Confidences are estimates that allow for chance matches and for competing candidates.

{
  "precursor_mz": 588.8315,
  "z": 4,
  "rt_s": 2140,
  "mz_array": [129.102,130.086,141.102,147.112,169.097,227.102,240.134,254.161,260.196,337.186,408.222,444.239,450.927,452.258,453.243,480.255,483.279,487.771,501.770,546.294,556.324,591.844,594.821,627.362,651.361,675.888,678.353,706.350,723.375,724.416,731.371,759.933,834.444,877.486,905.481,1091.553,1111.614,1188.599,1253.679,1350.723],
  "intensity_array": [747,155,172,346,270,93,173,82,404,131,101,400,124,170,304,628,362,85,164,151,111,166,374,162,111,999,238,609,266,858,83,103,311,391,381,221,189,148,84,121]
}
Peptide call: RPPEPEKAPPAAPTRPSALELK [0.99]
Formula: C105H174N30O31
Theoretical neutral mass: 2351.2961 Da
Explained intensity: 82%
Cleavages seen: 11 of 21
From protein: Formin-like protein 1 (FMNL1, O95466)
Position in protein: 458-479
Taxon: Homo sapiens
Observed mass: 2351.297 Da
Stretches of unproven order: R1-P2, P3-E4, P5-E6, P13-E20
Peak annotations:
- y1-H2O, 129.102
- y1-NH3, 130.086
- AP-CO internal, 141.102
- y1, 147.112
- AP internal, 169.097
- PE internal, 227.102
- PAA internal, 240.134
- b2, 254.161
- y2, 260.196
- APPA internal, 337.186
- b8-H2O++, 444.239
- y13+++, 450.927
- a4, 452.258
- b8++, 453.243
- b4, 480.255
- y14+++, 483.279
- b9++, 501.770
- y10++, 556.324
- y11++, 591.844
- y12++, 627.362
- y13++, 675.888
- a6, 678.353
- b6, 706.350
- y14++, 724.416
- y15++, 759.933
- b7, 834.444
- a8, 877.486
- b8, 905.481

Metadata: Sample from Homo sapiens. Recorded for this sample: clinical group: histologically normal; time: adult; material: CD8+ T cells; extract: basic reversed-phase peptide fractionation; method: basic reversed-phase fractionation, LTQ Orbitrap Elite; fraction: 02. Protease: trypsin. Fragmentation was done with HCD.